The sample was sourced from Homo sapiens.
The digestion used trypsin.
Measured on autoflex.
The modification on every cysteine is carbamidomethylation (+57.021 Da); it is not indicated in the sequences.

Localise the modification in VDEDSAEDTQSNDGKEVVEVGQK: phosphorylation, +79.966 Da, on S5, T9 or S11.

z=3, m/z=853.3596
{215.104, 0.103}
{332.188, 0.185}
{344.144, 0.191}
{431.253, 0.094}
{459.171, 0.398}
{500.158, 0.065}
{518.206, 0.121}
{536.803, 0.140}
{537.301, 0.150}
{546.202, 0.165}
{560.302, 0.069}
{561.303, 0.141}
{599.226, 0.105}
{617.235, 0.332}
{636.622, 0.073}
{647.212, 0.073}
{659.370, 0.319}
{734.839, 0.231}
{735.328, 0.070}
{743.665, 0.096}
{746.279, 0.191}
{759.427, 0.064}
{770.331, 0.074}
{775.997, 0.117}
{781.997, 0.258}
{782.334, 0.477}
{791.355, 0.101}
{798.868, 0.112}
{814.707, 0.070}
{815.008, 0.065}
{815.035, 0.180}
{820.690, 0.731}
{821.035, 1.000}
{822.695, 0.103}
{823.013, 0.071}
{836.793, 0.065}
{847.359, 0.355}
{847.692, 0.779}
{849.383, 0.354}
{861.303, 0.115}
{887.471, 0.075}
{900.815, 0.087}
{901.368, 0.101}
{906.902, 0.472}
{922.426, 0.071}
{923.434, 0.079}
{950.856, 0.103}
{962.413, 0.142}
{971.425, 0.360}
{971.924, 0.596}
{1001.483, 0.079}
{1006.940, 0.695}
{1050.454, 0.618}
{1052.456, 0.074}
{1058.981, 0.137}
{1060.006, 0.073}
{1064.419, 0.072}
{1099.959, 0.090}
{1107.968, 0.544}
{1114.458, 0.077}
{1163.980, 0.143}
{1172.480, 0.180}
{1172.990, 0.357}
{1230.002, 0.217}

A fit to y13++ at 734.839 and y14++ at 798.868 is obtained with S11 and not with T9. The evidence from y16++ at 906.902, y17++ at 971.425 and y18++ at 1006.940 fits S11 and not S5. With the modification at S11, the peptide reads VDEDSAEDTQS[Phospho]NDGKEVVEVGQK.

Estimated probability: 0.95
Runners-up: VDEDSAEDT[Phospho]QSNDGKEVVEVGQK (prob. 0.05)
Fragment assignments, taking the likeliest candidate: 215.104 is b2, 332.188 is y3, 344.144 is b3, 459.171 is b4, 518.206 is a5, 536.803 is y10++, 537.301 is y10++ iso1, 546.202 is b5, 560.302 is y5, 599.226 is b6-H2O, 617.235 is b6, 659.370 is y6, 734.839 is y13++, 746.279 is b7, 781.997 is y21+++, 782.334 is y21+++ iso1, 798.868 is y14++, 820.690 is p-H3PO4+++, 847.359 is p-H2O+++, 847.692 is p-NH3+++, 849.383 is y15++, 861.303 is b8, 887.471 is y8, 900.815 is b16++, 901.368 is b17-H3PO4++, 906.902 is y16++, 922.426 is y17-H3PO4++, 962.413 is y17-H2O++, 971.425 is y17++, 971.924 is y17++ iso1, 1001.483 is y19-H3PO4++, 1006.940 is y18++, 1050.454 is y19++, 1058.981 is y20-H3PO4++, 1064.419 is b19++, 1107.968 is y20++, 1163.980 is y21-NH3++, 1172.480 is y21++, 1172.990 is y21++ iso1, 1230.002 is y22++